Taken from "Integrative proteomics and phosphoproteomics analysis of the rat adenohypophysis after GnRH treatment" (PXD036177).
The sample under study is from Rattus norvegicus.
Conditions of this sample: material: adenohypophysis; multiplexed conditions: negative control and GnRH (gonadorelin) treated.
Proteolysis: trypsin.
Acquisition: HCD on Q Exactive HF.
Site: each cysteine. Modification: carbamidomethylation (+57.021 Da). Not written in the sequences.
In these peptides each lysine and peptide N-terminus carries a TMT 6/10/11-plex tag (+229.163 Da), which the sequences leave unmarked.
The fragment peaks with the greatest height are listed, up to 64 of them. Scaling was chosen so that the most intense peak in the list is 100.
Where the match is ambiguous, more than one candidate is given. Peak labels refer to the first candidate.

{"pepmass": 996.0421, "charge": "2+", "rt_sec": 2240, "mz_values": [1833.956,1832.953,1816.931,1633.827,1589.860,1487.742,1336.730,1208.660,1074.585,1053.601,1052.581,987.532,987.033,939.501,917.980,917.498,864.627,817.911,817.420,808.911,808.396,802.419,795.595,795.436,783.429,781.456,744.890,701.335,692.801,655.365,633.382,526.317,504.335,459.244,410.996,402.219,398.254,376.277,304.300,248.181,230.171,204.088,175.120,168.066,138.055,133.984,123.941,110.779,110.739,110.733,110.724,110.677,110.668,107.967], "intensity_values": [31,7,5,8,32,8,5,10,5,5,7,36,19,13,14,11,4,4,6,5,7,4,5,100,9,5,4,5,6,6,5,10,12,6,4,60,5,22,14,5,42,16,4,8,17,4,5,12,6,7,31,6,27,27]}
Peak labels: none made
Rank 1: unknown
Observed mass: 1990.070 Da